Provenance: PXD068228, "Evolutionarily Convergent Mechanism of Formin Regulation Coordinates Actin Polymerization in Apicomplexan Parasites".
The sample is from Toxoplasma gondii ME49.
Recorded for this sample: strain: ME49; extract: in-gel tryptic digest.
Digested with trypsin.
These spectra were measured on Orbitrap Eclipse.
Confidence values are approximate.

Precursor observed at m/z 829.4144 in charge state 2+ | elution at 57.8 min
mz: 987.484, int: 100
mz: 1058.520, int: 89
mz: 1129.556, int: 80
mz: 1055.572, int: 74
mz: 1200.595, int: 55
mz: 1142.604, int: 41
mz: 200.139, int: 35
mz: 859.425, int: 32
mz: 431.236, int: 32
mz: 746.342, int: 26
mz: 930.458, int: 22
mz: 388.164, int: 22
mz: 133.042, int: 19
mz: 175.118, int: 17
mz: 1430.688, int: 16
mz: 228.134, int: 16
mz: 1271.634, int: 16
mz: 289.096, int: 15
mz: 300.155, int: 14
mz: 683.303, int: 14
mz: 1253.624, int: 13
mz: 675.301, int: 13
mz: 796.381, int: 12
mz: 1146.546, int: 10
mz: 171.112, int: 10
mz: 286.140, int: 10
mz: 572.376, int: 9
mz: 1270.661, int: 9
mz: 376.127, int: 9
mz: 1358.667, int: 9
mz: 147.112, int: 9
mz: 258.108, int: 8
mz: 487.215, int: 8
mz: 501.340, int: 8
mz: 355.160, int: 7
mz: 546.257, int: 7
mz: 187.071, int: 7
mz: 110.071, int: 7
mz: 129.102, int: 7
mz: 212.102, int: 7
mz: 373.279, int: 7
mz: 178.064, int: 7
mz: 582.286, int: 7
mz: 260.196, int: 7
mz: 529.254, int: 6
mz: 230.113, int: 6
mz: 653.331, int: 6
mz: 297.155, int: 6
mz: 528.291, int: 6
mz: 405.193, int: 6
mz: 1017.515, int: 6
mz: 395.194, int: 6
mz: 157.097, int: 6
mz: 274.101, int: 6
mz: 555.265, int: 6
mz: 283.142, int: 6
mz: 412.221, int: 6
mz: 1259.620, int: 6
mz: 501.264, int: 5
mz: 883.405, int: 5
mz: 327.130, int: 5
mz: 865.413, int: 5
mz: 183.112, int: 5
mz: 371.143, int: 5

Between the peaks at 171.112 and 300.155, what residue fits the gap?
The match is glutamate (E): gap 129.043, residue mass 129.043.

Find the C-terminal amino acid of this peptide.
R, that is, arginine.

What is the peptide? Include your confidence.
LGESAAAAGALAEDAANR 0.99

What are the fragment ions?
175.118,y1
431.236,y4
546.257,y5
675.301,y6
746.342,y7
859.425,y8
930.458,y9
987.484,y10
1058.520,y11
1129.556,y12
1200.595,y13
1271.634,y14
1358.667,y15
171.112,b2
300.155,b3
529.254,b6
1253.624,y14-H2O
582.286,b7-H2O
653.331,b8-H2O
501.264,a6
187.071,internal GE
212.102,internal SAA-H2O
230.113,internal SAA
258.108,internal DAA
274.101,internal GES

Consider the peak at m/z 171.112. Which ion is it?
You are looking at b2 at m/z 171.112, which corresponds to the first 2 residues (LG), charge 1+.

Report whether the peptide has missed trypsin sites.
None were missed.

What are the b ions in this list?
b2, b3 and b6.